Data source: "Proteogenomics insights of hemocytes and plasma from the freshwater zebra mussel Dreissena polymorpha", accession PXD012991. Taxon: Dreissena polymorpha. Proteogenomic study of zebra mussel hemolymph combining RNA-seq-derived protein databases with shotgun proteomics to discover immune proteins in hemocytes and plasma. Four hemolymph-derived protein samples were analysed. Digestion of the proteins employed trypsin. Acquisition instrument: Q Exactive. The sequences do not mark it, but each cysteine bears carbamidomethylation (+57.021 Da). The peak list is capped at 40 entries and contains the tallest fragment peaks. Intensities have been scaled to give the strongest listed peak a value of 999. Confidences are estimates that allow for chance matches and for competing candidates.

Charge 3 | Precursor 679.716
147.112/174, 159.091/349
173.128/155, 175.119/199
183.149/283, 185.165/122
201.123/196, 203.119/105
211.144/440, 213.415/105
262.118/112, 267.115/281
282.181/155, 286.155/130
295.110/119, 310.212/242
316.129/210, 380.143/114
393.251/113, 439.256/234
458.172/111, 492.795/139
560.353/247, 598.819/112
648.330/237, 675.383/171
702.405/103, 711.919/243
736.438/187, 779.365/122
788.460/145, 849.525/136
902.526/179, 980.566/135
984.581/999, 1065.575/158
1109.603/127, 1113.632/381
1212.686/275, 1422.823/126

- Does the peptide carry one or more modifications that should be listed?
  None.

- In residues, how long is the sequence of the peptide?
  It contains 18 residues.

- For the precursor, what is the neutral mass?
  In daltons, 2036.126, from (m/z − 1.00728) × 3.

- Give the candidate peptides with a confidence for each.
  ISVWEPLVEPVLDSGKLR 99%

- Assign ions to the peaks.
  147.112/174 [unassigned], 159.091/349 [imm. W]
173.128/155 [a2], 175.119/199 [y1]
183.149/283 [internal PL-CO], 185.165/122 [unassigned]
201.123/196 [b2], 203.119/105 [unassigned]
211.144/440 [internal PL], 213.415/105 [unassigned]
262.118/112 [unassigned], 267.115/281 [unassigned]
282.181/155 [b3-H2O], 286.155/130 [internal VW]
295.110/119 [unassigned], 310.212/242 [internal PLV]
316.129/210 [internal WE], 380.143/114 [unassigned]
393.251/113 [unassigned], 439.256/234 [internal EPLV]
458.172/111 [unassigned], 492.795/139 [y9^2]
560.353/247 [y5], 598.819/112 [unassigned]
648.330/237 [unassigned], 675.383/171 [y6]
702.405/103 [unassigned], 711.919/243 [y13^2]
736.438/187 [unassigned], 779.365/122 [unassigned]
788.460/145 [y7], 849.525/136 [unassigned]
902.526/179 [unassigned], 980.566/135 [unassigned]
984.581/999 [y9], 1065.575/158 [unassigned]
1109.603/127 [unassigned], 1113.632/381 [y10]
1212.686/275 [y11], 1422.823/126 [y13]